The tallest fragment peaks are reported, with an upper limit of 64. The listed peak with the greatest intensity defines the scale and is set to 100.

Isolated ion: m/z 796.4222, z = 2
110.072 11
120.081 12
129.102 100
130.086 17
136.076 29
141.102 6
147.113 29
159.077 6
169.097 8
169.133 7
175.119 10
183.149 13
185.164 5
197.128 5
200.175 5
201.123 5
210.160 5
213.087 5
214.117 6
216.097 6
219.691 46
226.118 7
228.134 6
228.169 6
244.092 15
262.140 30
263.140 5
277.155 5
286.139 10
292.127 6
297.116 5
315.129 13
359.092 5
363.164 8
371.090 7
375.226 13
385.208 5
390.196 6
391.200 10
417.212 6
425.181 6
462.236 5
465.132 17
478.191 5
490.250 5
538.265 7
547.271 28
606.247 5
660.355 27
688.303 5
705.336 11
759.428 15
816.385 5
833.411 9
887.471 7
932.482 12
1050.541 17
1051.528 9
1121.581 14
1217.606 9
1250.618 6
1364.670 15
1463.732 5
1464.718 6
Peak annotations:
y1 +K 147.11
y2 +D 262.14
y3 +I 375.23
y4 +D 490.25
y5 +G 547.27
y6 +L 660.36
y7 +V 759.43
y8 +Q 887.47
y9 +Y 1050.54
y10 +A 1121.58
y11 +E 1250.62
y12 +N 1364.67
y13 +V 1463.73
b2 +KV 228.17
b7 833.41
b7²⁺ 417.21
b8 +V 932.48
b11 +LGD 1217.61
y1-H2O 129.10
y1-NH3 130.09
b2-H2O 210.16
b7-NH3 816.39
a2 200.18
internal VN 214.12
internal NE-CO 216.10
internal QV 228.13
internal NE 244.09
internal LGD 286.14
internal YQ 292.13
internal NEA-H2O 297.12
internal NEA 315.13
internal AYQ 363.16
internal VLGD 385.21
internal YQV 391.20
internal AYQV 462.24
internal NEAY 478.19
Y immonium 136.08
Candidate: KVNEAYQVLGDIDK 99%
Modified residues: none
Cleavages seen: 13 of 13
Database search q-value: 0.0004

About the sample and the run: Taxonomy: Plasmodium falciparum 3D7. The sample was digested using trypsin. Recorded with HCD fragmentation (instrument: Q Exactive HF).